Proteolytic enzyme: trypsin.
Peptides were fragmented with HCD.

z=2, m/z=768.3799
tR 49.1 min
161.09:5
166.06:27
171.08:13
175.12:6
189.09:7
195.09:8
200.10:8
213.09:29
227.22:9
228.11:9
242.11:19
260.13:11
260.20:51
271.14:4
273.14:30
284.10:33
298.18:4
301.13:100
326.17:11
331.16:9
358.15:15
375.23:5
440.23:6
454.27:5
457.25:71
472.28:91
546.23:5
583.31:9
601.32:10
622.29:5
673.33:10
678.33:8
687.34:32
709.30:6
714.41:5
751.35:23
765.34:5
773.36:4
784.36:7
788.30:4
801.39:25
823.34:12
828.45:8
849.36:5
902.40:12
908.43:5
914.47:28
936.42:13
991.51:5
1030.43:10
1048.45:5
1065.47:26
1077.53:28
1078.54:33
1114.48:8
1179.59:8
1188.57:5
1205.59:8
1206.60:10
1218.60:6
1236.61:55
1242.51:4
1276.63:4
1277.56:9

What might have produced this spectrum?
TSAAQYIQTDPANR (0.99)

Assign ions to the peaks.
457.25 = y(4), 1078.54 = y(9) iso1, 914.47 = y(8), 1077.53 = y(9), 801.39 = y(7), 242.11 = b(3)-H2O, 171.08 = b(2)-H2O, 260.13 = b(3), 673.33 = y(6), 1206.60 = y(10) iso1, 331.16 = b(4), 1205.59 = y(10), 784.36 = y(7)-NH3, 189.09 = b(2), 175.12 = y(1), 440.23 = y(4)-NH3, 161.09 = a(2), 622.29 = b(6), 1188.57 = y(10)-NH3, 271.14 = int. AAQ, 1276.63 = y(11)

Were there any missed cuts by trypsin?
Missed cleavages: none.